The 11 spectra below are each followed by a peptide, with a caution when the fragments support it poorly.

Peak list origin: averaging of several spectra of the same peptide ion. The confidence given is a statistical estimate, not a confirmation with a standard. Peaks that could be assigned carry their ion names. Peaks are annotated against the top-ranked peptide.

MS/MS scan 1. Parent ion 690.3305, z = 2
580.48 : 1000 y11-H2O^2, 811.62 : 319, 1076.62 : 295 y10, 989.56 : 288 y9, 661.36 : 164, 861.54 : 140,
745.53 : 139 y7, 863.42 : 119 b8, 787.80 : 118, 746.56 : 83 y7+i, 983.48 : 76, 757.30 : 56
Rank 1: DSTSEDDIGVTIK
Reliability: 0.90
Mods: none | Intensity explained: 69% | Bonds covered: 4 of 12 | Protein: Proliferating cell nuclear antigen 1 (PCNA1, P61074) | Organism: Plasmodium falciparum

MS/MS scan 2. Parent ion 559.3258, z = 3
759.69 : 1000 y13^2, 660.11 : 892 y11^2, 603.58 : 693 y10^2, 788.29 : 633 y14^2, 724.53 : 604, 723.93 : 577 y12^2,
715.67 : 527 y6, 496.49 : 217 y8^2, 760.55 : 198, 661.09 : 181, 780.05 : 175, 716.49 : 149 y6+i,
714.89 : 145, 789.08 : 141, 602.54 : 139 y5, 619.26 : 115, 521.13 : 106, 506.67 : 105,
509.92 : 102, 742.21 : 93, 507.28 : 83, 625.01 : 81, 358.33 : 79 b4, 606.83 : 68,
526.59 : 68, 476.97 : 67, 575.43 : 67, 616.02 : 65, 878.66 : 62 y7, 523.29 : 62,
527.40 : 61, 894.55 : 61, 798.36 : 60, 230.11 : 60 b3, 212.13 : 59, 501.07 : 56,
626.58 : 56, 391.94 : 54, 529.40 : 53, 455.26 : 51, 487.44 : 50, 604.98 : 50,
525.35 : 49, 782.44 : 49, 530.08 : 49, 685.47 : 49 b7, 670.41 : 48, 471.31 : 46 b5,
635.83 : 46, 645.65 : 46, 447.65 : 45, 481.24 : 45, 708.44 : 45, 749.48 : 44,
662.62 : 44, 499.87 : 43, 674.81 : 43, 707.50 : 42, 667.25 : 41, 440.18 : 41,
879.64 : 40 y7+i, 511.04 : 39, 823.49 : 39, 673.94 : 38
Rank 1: TGAQLVDLYIDLVKK
Reliability: 0.99
Mods: none | Intensity explained: 57% | Bonds covered: 9 of 14 | Protein: Enolase (ENO, Q8IJN7) | Organism: Plasmodium falciparum

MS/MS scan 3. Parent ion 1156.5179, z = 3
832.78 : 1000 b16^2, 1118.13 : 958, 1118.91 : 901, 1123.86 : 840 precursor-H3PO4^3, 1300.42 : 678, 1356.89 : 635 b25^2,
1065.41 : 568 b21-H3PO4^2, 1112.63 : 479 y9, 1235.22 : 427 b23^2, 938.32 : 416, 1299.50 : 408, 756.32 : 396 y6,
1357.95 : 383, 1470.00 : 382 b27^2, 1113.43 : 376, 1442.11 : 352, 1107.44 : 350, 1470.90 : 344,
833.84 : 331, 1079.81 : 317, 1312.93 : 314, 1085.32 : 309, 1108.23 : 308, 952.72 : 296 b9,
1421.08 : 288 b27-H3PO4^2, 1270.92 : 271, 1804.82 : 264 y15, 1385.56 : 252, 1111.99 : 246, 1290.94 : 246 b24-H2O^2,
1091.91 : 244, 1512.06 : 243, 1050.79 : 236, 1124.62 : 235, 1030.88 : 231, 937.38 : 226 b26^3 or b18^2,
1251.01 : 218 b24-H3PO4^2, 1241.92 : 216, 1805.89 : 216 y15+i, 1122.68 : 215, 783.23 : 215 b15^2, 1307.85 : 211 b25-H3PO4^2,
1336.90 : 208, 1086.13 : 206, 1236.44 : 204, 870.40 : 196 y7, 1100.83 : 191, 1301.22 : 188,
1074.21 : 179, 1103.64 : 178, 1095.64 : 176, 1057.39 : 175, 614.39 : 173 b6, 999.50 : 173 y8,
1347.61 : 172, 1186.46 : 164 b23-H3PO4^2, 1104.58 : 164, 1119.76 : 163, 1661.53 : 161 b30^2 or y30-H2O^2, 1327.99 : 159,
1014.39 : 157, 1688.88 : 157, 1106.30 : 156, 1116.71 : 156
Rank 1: KSPSDVKPLPSPDTDVPLSS(ph)VEIENPETS(ph)DQ
Reliability: 0.30
Lower-ranked matches: KSPSDVKPLPSPDTDVPLS(ph)SVEIENPETS(ph)DQ - 0.25; KSPSDVKPLPSPDTDVPLSS(ph)VEIENPET(ph)SDQ - 0.10; KSPSDVKPLPSPDTDVPLS(ph)SVEIENPET(ph)SDQ - 0.10

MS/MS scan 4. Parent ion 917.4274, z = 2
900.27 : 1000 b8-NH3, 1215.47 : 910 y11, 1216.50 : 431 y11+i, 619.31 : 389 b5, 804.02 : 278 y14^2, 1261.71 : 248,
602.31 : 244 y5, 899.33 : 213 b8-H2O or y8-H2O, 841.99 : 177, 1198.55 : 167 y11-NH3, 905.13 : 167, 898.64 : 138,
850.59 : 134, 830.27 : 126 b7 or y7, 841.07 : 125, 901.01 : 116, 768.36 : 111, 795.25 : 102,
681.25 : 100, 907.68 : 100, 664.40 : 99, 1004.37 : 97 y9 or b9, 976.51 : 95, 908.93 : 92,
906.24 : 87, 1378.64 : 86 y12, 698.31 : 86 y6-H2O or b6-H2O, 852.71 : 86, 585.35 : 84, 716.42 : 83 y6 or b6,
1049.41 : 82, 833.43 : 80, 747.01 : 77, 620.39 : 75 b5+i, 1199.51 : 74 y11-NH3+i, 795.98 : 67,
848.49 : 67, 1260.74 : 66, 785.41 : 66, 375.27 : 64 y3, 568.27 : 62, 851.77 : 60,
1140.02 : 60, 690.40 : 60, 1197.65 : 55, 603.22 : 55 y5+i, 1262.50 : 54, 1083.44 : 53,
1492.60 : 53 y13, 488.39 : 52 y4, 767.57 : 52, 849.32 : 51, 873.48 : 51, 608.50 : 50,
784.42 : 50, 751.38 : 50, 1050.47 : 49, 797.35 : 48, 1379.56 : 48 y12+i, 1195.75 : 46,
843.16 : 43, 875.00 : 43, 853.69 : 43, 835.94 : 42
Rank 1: NLNNYPNSSNNNLNNK
Reliability: 0.99
Mods: none | Intensity explained: 56% | Bonds covered: 7 of 15

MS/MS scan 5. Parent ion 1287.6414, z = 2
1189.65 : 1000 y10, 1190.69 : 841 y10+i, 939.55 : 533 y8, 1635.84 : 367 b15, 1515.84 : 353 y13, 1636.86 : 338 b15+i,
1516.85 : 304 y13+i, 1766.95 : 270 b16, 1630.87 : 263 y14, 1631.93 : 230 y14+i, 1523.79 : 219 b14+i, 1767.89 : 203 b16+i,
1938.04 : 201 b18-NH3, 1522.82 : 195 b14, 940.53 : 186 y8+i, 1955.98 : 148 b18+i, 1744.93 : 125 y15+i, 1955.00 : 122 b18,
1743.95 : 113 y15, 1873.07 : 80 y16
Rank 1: AGELTTEEIDNIVHIMSTPTQFK
Reliability: 0.90
Mods: none | Intensity explained: 100% | Bonds covered: 9 of 22

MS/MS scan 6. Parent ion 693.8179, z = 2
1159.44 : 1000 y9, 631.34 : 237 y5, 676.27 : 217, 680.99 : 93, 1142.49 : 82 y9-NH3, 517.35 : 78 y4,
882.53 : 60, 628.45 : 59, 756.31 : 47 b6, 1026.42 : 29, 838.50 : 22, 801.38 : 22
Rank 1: NIYDSYNNDIR
Reliability: 0.90
Mods: none | Intensity explained: 74% | Bonds covered: 3 of 10

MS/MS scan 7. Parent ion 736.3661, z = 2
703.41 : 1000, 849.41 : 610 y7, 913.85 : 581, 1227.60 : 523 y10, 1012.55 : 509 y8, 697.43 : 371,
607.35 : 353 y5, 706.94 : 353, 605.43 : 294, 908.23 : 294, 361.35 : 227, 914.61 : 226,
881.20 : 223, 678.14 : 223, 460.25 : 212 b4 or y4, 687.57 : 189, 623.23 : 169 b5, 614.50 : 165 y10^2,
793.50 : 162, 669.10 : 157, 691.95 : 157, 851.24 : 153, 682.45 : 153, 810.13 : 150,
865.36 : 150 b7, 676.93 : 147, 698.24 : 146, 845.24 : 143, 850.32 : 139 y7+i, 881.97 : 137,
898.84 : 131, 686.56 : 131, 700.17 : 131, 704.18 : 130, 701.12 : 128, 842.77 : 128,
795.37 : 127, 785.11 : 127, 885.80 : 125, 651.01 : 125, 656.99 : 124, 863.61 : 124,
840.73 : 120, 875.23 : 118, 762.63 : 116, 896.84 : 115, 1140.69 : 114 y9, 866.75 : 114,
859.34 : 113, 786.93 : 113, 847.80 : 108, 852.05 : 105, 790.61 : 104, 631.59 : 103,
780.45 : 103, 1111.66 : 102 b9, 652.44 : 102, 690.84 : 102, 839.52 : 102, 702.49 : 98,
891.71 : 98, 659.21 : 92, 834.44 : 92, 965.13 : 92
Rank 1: LMSQYIEFVADR
Reliability: 0.99
Mods: none | Intensity explained: 25% | Bonds covered: 6 of 11

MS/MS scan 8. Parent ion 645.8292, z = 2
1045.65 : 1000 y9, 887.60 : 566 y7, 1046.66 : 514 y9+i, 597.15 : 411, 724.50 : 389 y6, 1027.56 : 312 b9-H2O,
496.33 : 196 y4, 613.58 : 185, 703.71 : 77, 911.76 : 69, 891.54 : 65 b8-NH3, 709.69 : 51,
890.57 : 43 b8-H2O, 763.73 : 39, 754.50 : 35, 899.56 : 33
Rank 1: NMGTYDIIHVK
Reliability: 0.90
Mods: none | Intensity explained: 77% | Bonds covered: 4 of 10

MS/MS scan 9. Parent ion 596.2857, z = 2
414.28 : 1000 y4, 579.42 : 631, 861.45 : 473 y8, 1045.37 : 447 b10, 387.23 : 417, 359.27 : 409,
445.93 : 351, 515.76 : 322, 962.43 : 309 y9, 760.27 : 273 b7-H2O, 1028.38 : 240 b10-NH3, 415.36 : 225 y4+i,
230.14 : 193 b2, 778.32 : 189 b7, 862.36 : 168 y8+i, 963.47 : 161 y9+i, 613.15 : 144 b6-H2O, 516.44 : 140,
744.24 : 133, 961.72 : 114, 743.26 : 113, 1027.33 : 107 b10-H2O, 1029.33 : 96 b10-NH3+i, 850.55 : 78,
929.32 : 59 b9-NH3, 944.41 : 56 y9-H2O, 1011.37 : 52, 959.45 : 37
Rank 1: DNTGNEFPAVK
Reliability: 0.90
Mods: none | Intensity explained: 60% | Bonds covered: 4 of 10

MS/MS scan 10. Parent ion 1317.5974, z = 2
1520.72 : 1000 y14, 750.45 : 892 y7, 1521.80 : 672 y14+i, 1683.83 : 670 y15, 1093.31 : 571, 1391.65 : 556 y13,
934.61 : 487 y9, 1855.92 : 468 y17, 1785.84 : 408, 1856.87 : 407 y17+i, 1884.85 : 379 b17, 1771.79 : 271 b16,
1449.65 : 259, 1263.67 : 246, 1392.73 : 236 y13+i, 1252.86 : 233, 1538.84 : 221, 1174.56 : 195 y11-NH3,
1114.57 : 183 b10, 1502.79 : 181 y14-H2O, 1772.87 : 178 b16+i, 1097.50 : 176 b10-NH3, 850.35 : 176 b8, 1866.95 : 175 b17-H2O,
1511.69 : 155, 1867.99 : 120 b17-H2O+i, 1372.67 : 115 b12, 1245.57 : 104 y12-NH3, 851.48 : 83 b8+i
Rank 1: GC(cam)GIVEYATYEEAQEAISSLNDSK
Reliability: 0.90
Mods: carbamidomethylation on C2 | Intensity explained: 79% | Bonds covered: 9 of 23

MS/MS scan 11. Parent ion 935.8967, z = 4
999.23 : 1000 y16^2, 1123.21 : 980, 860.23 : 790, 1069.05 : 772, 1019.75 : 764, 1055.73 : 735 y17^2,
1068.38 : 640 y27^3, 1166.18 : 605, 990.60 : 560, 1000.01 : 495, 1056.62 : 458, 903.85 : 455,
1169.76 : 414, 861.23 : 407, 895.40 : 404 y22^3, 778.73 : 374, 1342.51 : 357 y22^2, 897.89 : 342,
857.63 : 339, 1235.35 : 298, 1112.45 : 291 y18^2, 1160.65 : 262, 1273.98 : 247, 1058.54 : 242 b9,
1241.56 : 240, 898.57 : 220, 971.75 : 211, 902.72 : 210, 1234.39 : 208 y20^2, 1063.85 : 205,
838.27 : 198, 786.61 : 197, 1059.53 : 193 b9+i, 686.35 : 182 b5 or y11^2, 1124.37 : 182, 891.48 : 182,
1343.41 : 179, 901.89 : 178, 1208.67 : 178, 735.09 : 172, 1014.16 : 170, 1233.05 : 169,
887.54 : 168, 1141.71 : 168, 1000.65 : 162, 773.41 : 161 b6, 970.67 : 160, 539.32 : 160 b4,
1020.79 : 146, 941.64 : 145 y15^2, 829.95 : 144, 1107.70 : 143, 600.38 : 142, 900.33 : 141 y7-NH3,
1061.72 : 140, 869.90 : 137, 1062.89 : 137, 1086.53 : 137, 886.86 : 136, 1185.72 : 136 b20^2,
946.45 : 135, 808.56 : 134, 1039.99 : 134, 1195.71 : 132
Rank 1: DMEYFSGDISQMNLLDYYSPMVHSESHC(cam)QEK
Reliability: 0.99
Mods: carbamidomethylation on C28 | Intensity explained: 26% | Bonds covered: 9 of 30 | Protein: High molecular weight rhoptry protein 2 (RhopH2, C0H571) | Organism: Plasmodium falciparum

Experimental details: Sampled organism(s): Plasmodium falciparum. Precursor fragmentation: CID. Fragment masses are of low resolution, good to about 0.5 m/z.